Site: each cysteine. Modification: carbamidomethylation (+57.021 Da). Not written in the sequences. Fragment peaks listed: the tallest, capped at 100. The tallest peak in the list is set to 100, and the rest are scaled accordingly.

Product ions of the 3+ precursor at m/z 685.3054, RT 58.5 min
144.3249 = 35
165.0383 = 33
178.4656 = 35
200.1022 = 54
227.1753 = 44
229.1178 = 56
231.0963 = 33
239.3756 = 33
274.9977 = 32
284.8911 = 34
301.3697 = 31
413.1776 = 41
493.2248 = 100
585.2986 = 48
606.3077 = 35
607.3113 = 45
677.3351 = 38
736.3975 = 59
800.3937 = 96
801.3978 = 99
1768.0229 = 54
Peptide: VEEVYEGGPECQALGDSSK
How sure: 0.60
Observed mass: 2052.894 Da
Ions assigned:
y5: 493.2248
b2: 229.1178
y7: 677.3351
y6: 606.3077

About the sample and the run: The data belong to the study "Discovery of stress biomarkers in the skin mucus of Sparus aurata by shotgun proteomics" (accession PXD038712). The sample is from Sparus aurata. Proteins were cut into peptides with trypsin. Instrument = Q Exactive.